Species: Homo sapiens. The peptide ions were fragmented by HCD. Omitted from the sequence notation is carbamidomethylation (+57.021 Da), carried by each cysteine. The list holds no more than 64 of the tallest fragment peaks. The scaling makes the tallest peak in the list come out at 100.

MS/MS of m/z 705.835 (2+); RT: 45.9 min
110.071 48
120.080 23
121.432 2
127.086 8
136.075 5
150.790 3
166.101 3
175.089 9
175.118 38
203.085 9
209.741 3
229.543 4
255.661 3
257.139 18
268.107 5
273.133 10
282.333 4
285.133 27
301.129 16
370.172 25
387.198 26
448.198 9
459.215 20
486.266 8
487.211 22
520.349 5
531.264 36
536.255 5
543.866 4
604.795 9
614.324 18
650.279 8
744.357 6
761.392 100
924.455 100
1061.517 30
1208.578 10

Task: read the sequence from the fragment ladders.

The precursor at m/z 705.835 with charge 2+ has a neutral mass of 1409.655 Da.

Reading the y ions from the C-terminus, with water plus a proton (19.018) as the start:
y1 175.118: +156.100 = R
y3 387.198: +212.080 = a gap that fits D + P (order open)
y4 486.266: +99.068 = V
y5 614.324: +128.058 = Q
y6 761.392: +147.068 = F
y7 924.455: +163.063 = Y
y8 1061.517: +137.062 = H
y9 1208.578: +147.061 = F
Spacing between the final y ion and MH+: 202.08 = a gap that fits A + M, or T + T (order open)

Starting from a proton (1.007), the b series reads from the N-terminus:
b2 203.085: +202.078 = a gap that fits A + M, or D + S, or T + T (order open)
b4 487.211: +284.126 = a gap that fits F + H (order open)
b5 650.279: +163.068 = Y

Result: [202.078 Da]FHYFQV[212.080 Da]R, incomplete where a mass is shown.

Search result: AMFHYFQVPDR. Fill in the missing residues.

202.078: AM, 202.078 by calculation
212.080: PD, 212.080 by calculation
The whole peptide comes to 1409.655 Da, against 1409.655 measured.

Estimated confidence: 0.99
Peak annotations: 761.392 y6, 924.455 y7, 110.071 H immonium, 175.118 y1, 531.264 y8 2+, 1061.517 y8, 285.133 FH internal, 387.198 y3, 370.172 y3-NH3, 120.080 F immonium, 487.211 b4, 459.215 a4, 257.139 FH-CO internal, 614.324 y5, 301.129 HY internal, 1208.578 y9, 273.133 HY-CO internal, 448.198 FHY internal, 175.089 a2, 604.795 y9 2+, 203.085 b2, 650.279 b5, 486.266 y4, 136.075 Y immonium